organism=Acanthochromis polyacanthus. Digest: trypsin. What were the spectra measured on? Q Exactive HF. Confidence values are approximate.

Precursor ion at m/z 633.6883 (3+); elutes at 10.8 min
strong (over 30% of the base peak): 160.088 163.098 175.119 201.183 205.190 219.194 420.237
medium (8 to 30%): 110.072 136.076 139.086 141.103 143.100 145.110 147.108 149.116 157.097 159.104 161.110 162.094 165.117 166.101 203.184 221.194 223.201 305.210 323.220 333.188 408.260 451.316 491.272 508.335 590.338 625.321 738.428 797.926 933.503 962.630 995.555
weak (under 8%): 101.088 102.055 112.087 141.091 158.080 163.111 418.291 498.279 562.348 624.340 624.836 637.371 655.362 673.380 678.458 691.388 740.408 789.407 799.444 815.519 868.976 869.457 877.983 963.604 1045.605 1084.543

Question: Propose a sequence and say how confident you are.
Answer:
  [iTRAQ8plex]-DAVTYTEHAK[iTRAQ8plex]R 99%

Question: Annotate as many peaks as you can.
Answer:
102.055	imm(E)
110.072	imm(H)
112.087	imm(R-NH3)
136.076	imm(Y)
175.119	y1
305.210	cleaved tag
408.260	y4++
420.237	b1
491.272	b2
562.348	a3
590.338	b3
655.362	y8++
673.380	b4-H2O
678.458	y3
691.388	b4
740.408	y10++
815.519	y4
1045.605	y6
1084.543	b7

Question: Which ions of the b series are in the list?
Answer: b1, b2, b3, b4 and b7.

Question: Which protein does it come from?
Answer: Histone H4 (A0A3Q1FG14), residues 98 to 108 (not unique: other genes encoding it, 5).